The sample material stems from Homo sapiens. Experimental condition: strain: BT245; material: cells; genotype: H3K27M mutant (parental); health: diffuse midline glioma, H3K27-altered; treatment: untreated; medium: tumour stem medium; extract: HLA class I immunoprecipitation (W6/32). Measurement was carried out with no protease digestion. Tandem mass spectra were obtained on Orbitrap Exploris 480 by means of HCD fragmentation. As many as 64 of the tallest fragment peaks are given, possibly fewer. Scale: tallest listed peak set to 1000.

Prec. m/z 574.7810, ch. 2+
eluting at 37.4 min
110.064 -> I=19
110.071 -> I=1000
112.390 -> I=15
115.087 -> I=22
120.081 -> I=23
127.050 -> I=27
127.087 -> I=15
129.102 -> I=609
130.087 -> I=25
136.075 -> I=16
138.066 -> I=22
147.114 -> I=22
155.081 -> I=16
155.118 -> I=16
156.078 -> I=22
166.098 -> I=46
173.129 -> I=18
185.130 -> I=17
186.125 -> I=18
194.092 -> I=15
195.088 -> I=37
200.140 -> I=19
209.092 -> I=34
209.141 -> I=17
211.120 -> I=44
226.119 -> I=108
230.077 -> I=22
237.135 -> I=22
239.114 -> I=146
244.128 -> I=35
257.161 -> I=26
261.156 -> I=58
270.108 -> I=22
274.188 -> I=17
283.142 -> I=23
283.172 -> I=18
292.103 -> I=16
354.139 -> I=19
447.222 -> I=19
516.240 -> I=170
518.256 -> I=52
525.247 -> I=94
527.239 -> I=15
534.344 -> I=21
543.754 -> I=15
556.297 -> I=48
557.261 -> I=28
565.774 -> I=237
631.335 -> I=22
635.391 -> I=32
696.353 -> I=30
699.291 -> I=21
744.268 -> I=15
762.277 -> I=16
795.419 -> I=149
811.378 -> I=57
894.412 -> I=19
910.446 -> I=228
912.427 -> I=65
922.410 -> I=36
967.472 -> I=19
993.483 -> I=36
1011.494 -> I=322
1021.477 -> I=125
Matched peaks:
- immonium H, 110.07
- immonium F, 120.08
- a2+, 211.12
- b2+, 239.11
- y2-NH3+, 257.16
- y2+, 274.19
- b3+, 354.14
- b8++, 516.24
- y4+, 534.34
- precursor-H2O++, 565.77
- y5+, 635.39
- y6+, 795.42
- y7+, 910.45
- y8-H2O+, 993.48
- y8+, 1011.49
Proposed peptide: HTDC(+57.02)TFIRV
ID confidence: confident, 99%
Not ruled out: none
PTMs: carbamidomethylation on C4
Formula: C49H77N15O15S
Explained intensity: 54%
Backbone bonds with an ion: 7 of 8
Organism: Homo sapiens
Observed mass: 1147.547 Da
Residues the ladder does not order: F6-I7